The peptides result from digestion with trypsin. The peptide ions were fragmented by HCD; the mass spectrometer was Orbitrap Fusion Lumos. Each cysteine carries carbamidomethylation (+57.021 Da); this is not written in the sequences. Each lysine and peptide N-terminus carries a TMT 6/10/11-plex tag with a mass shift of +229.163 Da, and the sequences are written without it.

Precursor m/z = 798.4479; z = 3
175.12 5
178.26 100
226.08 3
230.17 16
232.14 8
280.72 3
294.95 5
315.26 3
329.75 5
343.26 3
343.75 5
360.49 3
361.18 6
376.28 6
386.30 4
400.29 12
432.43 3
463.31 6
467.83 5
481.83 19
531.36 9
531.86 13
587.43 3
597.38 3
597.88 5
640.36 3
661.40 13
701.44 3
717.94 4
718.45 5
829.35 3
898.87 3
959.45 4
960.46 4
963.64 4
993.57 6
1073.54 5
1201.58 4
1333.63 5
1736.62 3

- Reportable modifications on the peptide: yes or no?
  No, none to report.

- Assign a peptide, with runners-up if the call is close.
  - KVLYVMELLQNQDEGR, probability 0.99

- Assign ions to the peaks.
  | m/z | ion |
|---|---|
| 175.12 | y1 |
| 230.17 | whole tag |
| 232.14 | y2 |
| 343.75 | b2^2+ |
| 361.18 | y3 |
| 400.29 | b3^2+ |
| 481.83 | b4^2+ |
| 531.36 | b5^2+ |
| 587.43 | b1 |
| 661.40 | b7^2+ |
| 717.94 | b8^2+ |
| 718.45 | b8^2+ M+1 |
| 829.35 | y7-NH3 |
| 959.45 | y8 |
| 960.46 | y8 M+1 |
| 1201.58 | y10 |

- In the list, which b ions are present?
  b1, b2, b3, b4, b5, b7 and b8.

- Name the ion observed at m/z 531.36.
  What appears at m/z 531.36 is b5^2+, namely the first 5 residues (KVLYV), charge 2+.

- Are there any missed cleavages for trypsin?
  Missed cleavage count: 1; located after K1.

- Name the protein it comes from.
  Enhancer of mRNA-decapping protein 4 (Edc4, A0A9J7FMR8), residues 429 to 444; number of other genes with the same peptide: 1.